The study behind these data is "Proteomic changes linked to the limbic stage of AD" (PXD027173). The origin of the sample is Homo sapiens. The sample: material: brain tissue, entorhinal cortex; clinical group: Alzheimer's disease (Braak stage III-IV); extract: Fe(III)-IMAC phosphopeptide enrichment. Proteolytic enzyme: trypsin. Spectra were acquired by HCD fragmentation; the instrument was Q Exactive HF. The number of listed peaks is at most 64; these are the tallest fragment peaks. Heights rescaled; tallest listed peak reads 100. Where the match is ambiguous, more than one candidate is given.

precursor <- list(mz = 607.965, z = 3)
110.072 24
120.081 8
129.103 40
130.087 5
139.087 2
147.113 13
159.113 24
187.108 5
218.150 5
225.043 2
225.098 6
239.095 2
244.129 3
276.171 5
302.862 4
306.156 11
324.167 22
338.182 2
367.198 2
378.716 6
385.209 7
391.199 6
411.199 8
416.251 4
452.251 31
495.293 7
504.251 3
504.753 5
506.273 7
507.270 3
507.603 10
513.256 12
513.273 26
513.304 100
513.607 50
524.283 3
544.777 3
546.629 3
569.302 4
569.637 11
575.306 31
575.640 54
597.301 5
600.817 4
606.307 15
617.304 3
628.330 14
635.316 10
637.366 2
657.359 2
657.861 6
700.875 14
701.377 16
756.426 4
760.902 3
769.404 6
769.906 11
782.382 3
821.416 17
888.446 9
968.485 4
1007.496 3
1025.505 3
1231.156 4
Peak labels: 147.113 is y1 +K, 218.150 is y2 +A, 416.251 is y4 +PT, 513.304 is y5 +P, 628.330 is y6 +D, 756.426 is y7 +K, 378.716 is y7^2+, 452.251 is y8^2+ +F, 187.108 is b2 +SV, 324.167 is b3 +H, 411.199 is b4 +S, 524.283 is b5 +L, 637.366 is b6 +I, 129.103 is y1-H2O, 130.087 is y1-NH3, 495.293 is y5-H2O, 600.817 is y11-H3PO4^2+, 657.359 is y12-H3PO4^2+, 700.875 is y13-H3PO4^2+, 769.404 is y14-H3PO4^2+, 306.156 is b3-H2O, 506.273 is b5-H2O, 821.416 is b8-H3PO4, 968.485 is b9-H3PO4, 606.307 is b11-H3PO4^2+, 159.113 is a2, 575.306 is p-H3PO4^3+, 225.098 is int(HS), 244.129 is int(KD), 276.171 is int(FK), 338.182 is int(HSL), 367.198 is int(PPTA), 391.199 is int(DFK), 110.072 is immonium H, 120.081 is immonium F, 575.640 is p-H3PO4^3+ isotope, 701.377 is y13-H3PO4^2+ isotope, 769.906 is y14-H3PO4^2+ isotope
Match: SVHSLIS[Phospho]DFKDPPTAK
Probability: 99%
Modified residues: phosphorylation on S7
Formula: C78H125N20O28P
Calculated monoisotopic mass: 1820.8710 Da
Matched intensity: 74%
Cleavages seen: 12 of 15
Source protein: Syntaxin-binding protein 1 (STXBP1, P61764)
Residues: 83-98
Taxon: Homo sapiens
Precursor neutral mass: 1820.873 Da
Residues whose order the peaks leave open: S1-V2, S7-D8, P13-T14